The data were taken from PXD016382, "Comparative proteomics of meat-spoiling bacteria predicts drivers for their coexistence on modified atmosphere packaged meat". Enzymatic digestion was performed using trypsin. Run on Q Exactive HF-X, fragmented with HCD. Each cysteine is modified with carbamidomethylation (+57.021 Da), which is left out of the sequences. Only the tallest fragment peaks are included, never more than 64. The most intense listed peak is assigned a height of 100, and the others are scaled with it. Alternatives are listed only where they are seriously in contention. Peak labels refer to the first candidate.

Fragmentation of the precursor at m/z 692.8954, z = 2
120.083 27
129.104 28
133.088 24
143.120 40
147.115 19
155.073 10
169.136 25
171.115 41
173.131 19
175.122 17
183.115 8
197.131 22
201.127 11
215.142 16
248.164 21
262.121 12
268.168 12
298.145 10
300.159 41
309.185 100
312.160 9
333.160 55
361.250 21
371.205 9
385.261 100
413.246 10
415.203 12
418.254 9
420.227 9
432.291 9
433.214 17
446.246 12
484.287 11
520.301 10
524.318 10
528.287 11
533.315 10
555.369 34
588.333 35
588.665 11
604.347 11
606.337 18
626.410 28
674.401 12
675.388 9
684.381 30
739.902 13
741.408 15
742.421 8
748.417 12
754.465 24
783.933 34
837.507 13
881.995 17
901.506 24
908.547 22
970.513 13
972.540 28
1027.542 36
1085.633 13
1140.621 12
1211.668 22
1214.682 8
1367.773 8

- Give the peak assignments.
  175.122: y1 | 385.261: y3 | 555.369: y5 | 626.410: y6 | 754.465: y7 | 901.506: y8 | 972.540: y9 | 1085.633: y10 | 1214.682: y11 | 171.115: b2 | 300.159: b3 | 413.246: b4 | 484.287: b5 | 837.507: y8-CH4SO | 908.547: y9-CH4SO | 143.120: a2 | 684.381: prec-NH3++ | 268.168: int GIP

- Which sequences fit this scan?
  AVELAM[Oxidation]QAGIPLR (confidence 99%)

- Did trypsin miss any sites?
  There are none.

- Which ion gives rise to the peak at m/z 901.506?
  m/z 901.506 corresponds to y8, i.e. the last 8 residues (MQAGIPLR), charge 1+.

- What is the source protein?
  Aspartokinase (CKN69_07950, A0A2R7ZZE6, Carnobacterium divergens), residues 220 to 232 (not unique: other genes encoding it, 1).